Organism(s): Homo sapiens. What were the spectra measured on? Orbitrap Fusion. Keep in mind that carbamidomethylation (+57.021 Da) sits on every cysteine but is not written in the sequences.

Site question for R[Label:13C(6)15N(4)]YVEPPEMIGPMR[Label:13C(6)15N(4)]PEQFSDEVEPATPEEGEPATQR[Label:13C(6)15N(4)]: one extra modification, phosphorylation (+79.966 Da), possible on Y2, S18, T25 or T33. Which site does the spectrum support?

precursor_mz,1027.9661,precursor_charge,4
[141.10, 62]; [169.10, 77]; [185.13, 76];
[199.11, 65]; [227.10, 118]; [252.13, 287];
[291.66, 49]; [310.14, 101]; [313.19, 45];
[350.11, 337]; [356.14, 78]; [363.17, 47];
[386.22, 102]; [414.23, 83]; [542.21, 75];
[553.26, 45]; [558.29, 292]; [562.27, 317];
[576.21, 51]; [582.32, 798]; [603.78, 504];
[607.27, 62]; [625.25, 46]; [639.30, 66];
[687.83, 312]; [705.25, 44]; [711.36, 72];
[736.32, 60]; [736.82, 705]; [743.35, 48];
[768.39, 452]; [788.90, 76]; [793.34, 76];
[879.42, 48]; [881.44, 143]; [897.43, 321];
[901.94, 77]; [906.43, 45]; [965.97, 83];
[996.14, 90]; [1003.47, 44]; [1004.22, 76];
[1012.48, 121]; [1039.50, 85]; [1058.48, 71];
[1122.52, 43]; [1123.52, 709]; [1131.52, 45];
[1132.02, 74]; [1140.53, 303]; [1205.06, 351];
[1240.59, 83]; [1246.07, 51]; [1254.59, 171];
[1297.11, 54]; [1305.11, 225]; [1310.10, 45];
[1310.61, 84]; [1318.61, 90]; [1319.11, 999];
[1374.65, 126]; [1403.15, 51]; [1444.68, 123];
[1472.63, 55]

The signal assigned to y13++ at 736.82, b20++ at 1205.06 and b22++ at 1319.11 is compatible with T25 and not with S18. Placement on T25 fits y5 at 582.32, y7 at 768.39 and y10 at 1123.52; placement on T33 does not. When tested against b19++ at 1140.53, b20++ at 1205.06 and b22++ at 1319.11, the placement at T25 holds and the placement at Y2 does not. Site: T25. Peptide: R[Label:13C(6)15N(4)]YVEPPEMIGPMR[Label:13C(6)15N(4)]PEQFSDEVEPAT[Phospho]PEEGEPATQR[Label:13C(6)15N(4)].

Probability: 0.99
Marked peaks:
185.13  y1
313.19  y2
414.23  y3
582.32  y5
291.66  y5++
711.36  y6
768.39  y7
897.43  y8
1123.52  y10
562.27  y10++
1472.63  y13
736.82  y13++
558.29  b4
881.44  b7
1012.48  b8
788.90  b13++
901.94  b15++
965.97  b16++
1039.50  b17++
1140.53  b19++
1205.06  b20++
1254.59  b21++
1319.11  b22++
1403.15  b24++
199.11  y3-NH3++
879.42  y8-H2O
553.26  y10-H2O++
603.78  y11-H3PO4++
639.30  y12-H3PO4++
1374.65  y13-H3PO4
687.83  y13-H3PO4++
1131.52  b19-H2O++
1132.02  b19-NH3++
1246.07  b21-NH3++
1310.10  b22-H2O++
1310.61  b22-NH3++
1444.68  b25-H3PO4++
1003.47  parent-H3PO4++++
141.10  internal PA-CO
169.10  internal PA
227.10  internal EP
350.11  internal PAT[Phospho]
356.14  internal PEE
363.17  internal QFS
542.21  internal PEEGE
576.21  internal PAT[Phospho]PE
705.25  internal PAT[Phospho]PEE